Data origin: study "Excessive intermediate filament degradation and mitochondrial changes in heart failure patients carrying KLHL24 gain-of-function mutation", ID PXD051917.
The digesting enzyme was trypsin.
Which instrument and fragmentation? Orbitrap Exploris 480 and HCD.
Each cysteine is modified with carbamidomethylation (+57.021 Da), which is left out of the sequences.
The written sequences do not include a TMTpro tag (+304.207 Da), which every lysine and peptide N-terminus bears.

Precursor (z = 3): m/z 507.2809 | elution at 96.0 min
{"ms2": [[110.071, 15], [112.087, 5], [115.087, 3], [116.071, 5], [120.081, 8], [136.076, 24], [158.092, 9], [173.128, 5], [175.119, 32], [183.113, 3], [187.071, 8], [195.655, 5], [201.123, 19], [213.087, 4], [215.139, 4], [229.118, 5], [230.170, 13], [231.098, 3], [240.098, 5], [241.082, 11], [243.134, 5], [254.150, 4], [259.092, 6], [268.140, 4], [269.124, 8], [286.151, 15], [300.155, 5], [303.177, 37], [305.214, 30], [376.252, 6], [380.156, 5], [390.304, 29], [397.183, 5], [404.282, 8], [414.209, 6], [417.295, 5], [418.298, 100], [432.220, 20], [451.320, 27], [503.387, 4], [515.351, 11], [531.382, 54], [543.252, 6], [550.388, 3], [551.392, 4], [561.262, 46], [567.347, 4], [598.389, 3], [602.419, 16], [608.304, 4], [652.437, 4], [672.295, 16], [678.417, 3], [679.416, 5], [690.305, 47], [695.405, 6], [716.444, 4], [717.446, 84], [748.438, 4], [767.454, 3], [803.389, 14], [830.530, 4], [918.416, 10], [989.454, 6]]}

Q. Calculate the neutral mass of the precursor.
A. Mass (neutral) 1518.821 Da, computed as (m/z − 1.00728) × 3.

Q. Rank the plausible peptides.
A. IIADLEEEQR 99%

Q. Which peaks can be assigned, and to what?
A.
m/z 175.12: y1
m/z 303.18: y2
m/z 432.22: y3
m/z 561.26: y4
m/z 690.31: y5
m/z 803.39: y6
m/z 918.42: y7
m/z 989.45: y8
m/z 418.30: b1
m/z 531.38: b2
m/z 602.42: b3
m/z 717.45: b4
m/z 830.53: b5
m/z 158.09: y1-NH3
m/z 286.15: y2-NH3
m/z 414.21: y3-H2O
m/z 543.25: y4-H2O
m/z 672.30: y5-H2O
m/z 390.30: a1
m/z 503.39: a2
m/z 187.07: internal AD
m/z 201.12: internal DL-CO
m/z 215.14: internal LE-CO
m/z 229.12: internal DL
m/z 231.10: internal EE-CO
m/z 241.08: internal EE-H2O
m/z 243.13: internal LE
m/z 259.09: internal EE
m/z 300.16: internal IAD
m/z 112.09: imm. R-NH3
m/z 305.21: cleaved tag